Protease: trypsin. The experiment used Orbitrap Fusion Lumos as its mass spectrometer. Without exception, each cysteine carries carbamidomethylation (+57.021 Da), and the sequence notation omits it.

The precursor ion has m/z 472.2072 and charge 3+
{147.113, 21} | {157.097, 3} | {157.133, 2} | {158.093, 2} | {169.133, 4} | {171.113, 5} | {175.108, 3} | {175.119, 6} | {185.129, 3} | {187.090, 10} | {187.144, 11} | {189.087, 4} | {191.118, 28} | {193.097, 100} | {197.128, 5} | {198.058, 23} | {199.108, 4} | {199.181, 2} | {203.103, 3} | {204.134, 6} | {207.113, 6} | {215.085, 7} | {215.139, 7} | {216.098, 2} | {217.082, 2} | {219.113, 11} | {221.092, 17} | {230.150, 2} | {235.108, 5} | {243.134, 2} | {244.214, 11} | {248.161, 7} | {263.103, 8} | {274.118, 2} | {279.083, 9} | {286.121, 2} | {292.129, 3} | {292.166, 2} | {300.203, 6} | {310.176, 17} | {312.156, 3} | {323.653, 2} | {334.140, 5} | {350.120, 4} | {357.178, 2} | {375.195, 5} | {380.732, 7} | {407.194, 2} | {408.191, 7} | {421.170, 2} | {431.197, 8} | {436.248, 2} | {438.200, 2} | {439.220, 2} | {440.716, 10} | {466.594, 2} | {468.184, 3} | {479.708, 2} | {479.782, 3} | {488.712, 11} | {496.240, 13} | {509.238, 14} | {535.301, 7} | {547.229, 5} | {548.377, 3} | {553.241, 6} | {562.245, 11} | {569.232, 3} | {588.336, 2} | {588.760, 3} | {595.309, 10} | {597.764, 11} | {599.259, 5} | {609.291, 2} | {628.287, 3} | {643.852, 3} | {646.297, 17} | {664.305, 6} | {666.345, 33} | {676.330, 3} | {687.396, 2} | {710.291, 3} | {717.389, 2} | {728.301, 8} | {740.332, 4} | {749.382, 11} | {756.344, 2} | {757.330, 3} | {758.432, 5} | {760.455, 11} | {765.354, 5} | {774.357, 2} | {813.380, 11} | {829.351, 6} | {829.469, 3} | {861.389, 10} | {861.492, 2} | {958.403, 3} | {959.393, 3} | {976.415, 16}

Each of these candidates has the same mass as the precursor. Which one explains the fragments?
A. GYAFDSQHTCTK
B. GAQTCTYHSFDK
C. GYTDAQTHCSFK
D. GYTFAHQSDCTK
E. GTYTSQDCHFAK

A, GYAFDSQHTCTK. Count the b and y ions that match: 15 for A, 2 for B, 3 for C, 5 for D and 1 for E.

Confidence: very high
Marked peaks:
| m/z | ion |
|---|---|
| 147.113 | y1 |
| 248.161 | y2 |
| 408.191 | y3 |
| 509.238 | y4 |
| 646.297 | y5 |
| 323.653 | y5++ |
| 774.357 | y6 |
| 861.389 | y7 |
| 431.197 | y7++ |
| 976.415 | y8 |
| 488.712 | y8++ |
| 562.245 | y9++ |
| 597.764 | y10++ |
| 221.092 | b2 |
| 292.129 | b3 |
| 230.150 | y2-H2O |
| 628.287 | y5-H2O |
| 756.344 | y6-H2O |
| 757.330 | y6-NH3 |
| 958.403 | y8-H2O |
| 959.393 | y8-NH3 |
| 479.708 | y8-H2O++ |
| 553.241 | y9-H2O++ |
| 588.760 | y10-H2O++ |
| 274.118 | b3-H2O |
| 193.097 | a2 |
| 334.140 | internal AFD |
| 421.170 | internal AFDS |
| 468.184 | internal DSQH |
Looks chimeric with: MM[Oxidation]AVGEYK (2+), giving b2 279.083, y2 310.176, b3 350.120, y3 439.220, y4 496.240, y5 595.309, y6 666.345, y7 813.380